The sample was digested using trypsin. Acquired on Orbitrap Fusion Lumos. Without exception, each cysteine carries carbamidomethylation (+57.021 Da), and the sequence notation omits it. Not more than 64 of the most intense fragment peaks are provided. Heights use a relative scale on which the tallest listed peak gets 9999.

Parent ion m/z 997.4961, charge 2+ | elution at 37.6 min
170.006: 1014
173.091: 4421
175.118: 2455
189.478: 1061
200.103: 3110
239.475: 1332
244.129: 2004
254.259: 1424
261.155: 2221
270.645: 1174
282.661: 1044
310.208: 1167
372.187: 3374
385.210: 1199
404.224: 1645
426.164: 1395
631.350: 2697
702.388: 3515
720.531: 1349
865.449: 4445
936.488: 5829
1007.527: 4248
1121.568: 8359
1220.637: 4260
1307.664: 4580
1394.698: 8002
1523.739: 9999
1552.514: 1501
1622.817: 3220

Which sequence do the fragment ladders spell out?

The precursor ion at m/z 997.4961 carries charge 2+, so its neutral mass is 1992.978 Da.

Take water plus a proton (19.018) as the start and read the y series from the C-terminus:
y1 175.118: +156.100 = R
y3 404.224: +229.106 = a gap that fits Q + T (order open)
y5 631.350: +227.126 = a gap that fits A + R, or L/I + N, or Q + V (order open)
y6 702.388: +71.038 = A
y7 865.449: +163.061 = Y
y8 936.488: +71.039 = A
y9 1007.527: +71.039 = A
y10 1121.568: +114.041 = N
y11 1220.637: +99.069 = V
y12 1307.664: +87.027 = S
y13 1394.698: +87.034 = S
y14 1523.739: +129.041 = E
y15 1622.817: +99.078 = V
How far from the last y ion to MH+? 371.17 = a gap, not read here

In the b series, reading runs from the N-terminus and begins at a proton (1.007):
b2 173.091: +172.084 = a gap that fits A + T (order open)
b3 244.129: +71.038 = A
b4 372.187: +128.058 = Q

Reading, N- to C-terminus: [gap 172.084]AQVESSVNAAYA[gap 227.126][gap 229.106]R (unresolved stretches are given as masses).

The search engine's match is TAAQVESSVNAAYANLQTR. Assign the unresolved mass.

Gap 172.084 -> TA (172.085)
Gap 227.126 -> NL (227.127)
Gap 229.106 -> QT (229.106)
Peptide mass: 1992.986 Da (calculated).

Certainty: 99%
Peaks accounted for:
175.12: y1
404.22: y3
631.35: y5
702.39: y6
865.45: y7
936.49: y8
1007.53: y9
1121.57: y10
1220.64: y11
1307.66: y12
1394.70: y13
1523.74: y14
1622.82: y15
173.09: b2
244.13: b3
372.19: b4
200.10: internal AQ